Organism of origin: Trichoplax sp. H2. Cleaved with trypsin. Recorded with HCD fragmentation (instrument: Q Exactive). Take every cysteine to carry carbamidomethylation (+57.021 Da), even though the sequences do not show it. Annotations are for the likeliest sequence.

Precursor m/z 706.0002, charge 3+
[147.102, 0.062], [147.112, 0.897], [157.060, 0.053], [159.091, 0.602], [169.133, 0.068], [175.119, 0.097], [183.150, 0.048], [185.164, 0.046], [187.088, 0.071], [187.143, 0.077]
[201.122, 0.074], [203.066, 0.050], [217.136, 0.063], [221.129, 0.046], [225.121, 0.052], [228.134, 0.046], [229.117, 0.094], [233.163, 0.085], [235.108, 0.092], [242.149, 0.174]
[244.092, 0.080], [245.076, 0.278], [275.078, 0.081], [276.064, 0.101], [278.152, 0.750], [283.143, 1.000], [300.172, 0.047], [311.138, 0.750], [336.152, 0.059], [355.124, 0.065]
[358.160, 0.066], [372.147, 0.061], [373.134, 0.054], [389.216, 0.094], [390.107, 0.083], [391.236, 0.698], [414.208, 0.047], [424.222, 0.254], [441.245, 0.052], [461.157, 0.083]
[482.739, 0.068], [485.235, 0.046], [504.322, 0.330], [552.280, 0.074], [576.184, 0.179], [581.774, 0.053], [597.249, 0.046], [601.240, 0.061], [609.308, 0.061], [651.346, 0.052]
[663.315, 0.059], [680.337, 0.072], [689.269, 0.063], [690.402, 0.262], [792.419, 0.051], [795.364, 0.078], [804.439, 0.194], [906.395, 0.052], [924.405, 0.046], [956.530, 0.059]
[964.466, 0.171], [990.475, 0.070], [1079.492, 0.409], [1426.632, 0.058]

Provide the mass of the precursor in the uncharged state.
That works out to 2114.979 Da: (m/z − 1.00728) × 3.

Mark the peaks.
147.112: y1, 278.152: y2, 391.236: y3, 504.322: y4, 690.402: y5, 804.439: y6, 964.466: y7, 482.739: y7++, 1079.492: y8, 311.138: b2, 424.222: b3, 552.280: b4, 680.337: b6, 795.364: b7, 924.405: b8, 663.315: b6-NH3, 906.395: b8-H2O, 283.143: a2, 201.122: internal LD-CO, 229.117: internal LD, 242.149: internal LQ, 244.092: internal GAD, 245.076: internal DE, 275.078: internal CN, 276.064: internal DC, 300.172: internal WI, 358.160: internal DEL, 372.147: internal QGAD, 373.134: internal GADE, 389.216: internal FLQ, 390.107: internal DCN, 461.157: internal CNW, 576.184: internal DCNW, 159.091: imm W

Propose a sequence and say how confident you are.
YFLQGADELDCNWILMK, probability 99%

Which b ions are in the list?
b2, b3, b4, b6, b7 and b8.

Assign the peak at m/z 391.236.
It is y3 at m/z 391.236: the last 3 residues (LMK), charge 1+.

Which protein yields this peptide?
Xaa-Pro aminopeptidase 1 (TRIADDRAFT_64367, B3SBN7, Trichoplax adhaerens), residues 106 to 122.

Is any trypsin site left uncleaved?
No site was missed.